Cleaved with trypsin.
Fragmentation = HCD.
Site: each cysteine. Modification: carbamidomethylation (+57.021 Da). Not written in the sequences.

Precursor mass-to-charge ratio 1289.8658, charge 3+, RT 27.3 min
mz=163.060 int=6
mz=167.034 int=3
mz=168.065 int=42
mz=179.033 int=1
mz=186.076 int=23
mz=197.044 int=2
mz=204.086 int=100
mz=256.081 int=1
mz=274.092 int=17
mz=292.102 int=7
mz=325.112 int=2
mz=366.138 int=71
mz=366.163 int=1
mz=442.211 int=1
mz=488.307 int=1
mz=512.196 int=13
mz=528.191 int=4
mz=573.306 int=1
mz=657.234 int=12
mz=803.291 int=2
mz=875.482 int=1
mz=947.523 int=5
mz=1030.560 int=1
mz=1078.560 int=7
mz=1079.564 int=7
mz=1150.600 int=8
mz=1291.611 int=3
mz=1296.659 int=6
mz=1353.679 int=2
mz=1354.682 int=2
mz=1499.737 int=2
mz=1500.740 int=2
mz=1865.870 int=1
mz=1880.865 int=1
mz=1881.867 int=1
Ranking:
1. N(+2919.04)MTLLVEK selected as M+1: highly likely, 90%
Modified residues: an N-glycan of composition HexNAc6Hex6Fuc1NeuAc2 on N1 | Theoretical neutral mass: 3865.5577 Da | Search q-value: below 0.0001 | Measured neutral mass: 3866.576 Da (M+1 peak)
Matched peaks: y4 at 488.307; b5 at 573.306; b4-18 at 442.211; oxonium HexNAc-2H2O at 168.065; oxonium HexNAc-H2O at 186.076; oxonium HexNAc at 204.086; oxonium NeuAc-H2O at 274.092; oxonium NeuAc at 292.102; oxonium HexHexNAc at 366.138; oxonium HexHexNAcFuc at 512.196; oxonium Hex2HexNAc at 528.191; oxonium HexHexNAcNeuAc at 657.234; Y0 at 947.523; Y1 at 1150.600; Y1+Fuc at 1296.659; Y2 at 1353.679; Y2+Fuc at 1499.737; Y2 13C at 1354.682; Y2+Fuc 13C at 1500.740